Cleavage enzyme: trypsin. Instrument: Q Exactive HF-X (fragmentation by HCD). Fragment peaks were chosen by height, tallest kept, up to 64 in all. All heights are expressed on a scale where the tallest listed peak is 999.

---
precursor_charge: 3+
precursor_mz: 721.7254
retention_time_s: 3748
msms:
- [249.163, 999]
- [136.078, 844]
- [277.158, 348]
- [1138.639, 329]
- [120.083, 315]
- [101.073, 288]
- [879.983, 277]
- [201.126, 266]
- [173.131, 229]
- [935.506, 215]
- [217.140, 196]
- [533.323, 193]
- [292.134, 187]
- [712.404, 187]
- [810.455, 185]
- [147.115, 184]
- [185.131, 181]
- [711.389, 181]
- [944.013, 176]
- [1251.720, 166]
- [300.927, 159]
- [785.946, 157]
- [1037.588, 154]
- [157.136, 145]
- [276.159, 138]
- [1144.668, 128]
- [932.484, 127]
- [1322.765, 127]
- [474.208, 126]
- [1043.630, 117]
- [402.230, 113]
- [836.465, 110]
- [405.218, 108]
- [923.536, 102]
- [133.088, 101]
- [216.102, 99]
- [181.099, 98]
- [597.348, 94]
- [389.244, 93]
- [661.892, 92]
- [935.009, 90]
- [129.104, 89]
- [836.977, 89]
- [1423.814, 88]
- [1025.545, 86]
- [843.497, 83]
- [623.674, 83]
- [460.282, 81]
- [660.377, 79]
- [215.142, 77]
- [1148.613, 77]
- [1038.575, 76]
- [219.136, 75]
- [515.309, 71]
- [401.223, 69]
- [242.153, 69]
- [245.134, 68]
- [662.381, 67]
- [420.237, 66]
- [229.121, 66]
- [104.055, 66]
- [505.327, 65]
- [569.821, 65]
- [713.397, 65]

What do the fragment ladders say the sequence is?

With m/z 721.7254 and charge 3+, the precursor has a neutral mass of 2162.154 Da.

y ladder from the C-terminus, baseline water + proton = 19.018:
y1 147.115: +128.097 = K
y2 276.159: +129.044 = E
y3 389.244: +113.085 = L/I
y4 460.282: +71.038 = A
y5 597.348: +137.066 = H
y6 711.389: +114.041 = N
y7 810.455: +99.066 = V
y8 923.536: +113.081 = L/I
y9 1037.588: +114.052 = N
y10 1138.639: +101.051 = T
y11 1251.720: +113.081 = L/I
y12 1322.765: +71.045 = A
y13 1423.814: +101.049 = T
Gap between the last y ion and the whole peptide (MH+): 739.35 = an open gap

b fragments, read from the N-terminus, starting with one proton (1.007):
b2 277.158: +276.151 = a gap (could be L/I + Y, in either order)
b3 405.218: +128.060 = Q
b(n) 1025.545: +620.327 = an open gap

Joining the ladders at b 405.218 and y 1423.814: 335.14 = an open gap

Together the steps give {276.151}Q{335.14}TALTNLVNHALEK, with each open stretch written as its mass. I and L are not distinguished.

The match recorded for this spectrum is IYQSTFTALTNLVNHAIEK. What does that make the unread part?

- IY: calculated 276.147, observed 276.151
- STF: calculated 335.148, observed 335.14
Its calculated mass is 2162.137 Da, and the precursor gives 2162.154.

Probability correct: 90%
Peak assignments: 147.115 -> y1, 276.159 -> y2, 389.244 -> y3, 460.282 -> y4, 597.348 -> y5, 711.389 -> y6, 810.455 -> y7, 923.536 -> y8, 1037.588 -> y9, 1138.639 -> y10, 569.821 -> y10++, 1251.720 -> y11, 1322.765 -> y12, 661.892 -> y12++, 1423.814 -> y13, 712.404 -> y13++, 785.946 -> y14++, 836.465 -> y15++, 879.983 -> y16++, 944.013 -> y17++, 277.158 -> b2, 405.218 -> b3, 1025.545 -> b9, 129.104 -> y1-H2O, 935.009 -> y17-H2O++, 935.506 -> b17-H2O++, 249.163 -> a2, 157.136 -> int AL-CO, 185.131 -> int AL, 215.142 -> int LT, 216.102 -> int QS, 292.134 -> int YQ, 101.073 -> imm. Q, 120.083 -> imm. F, 136.078 -> imm. Y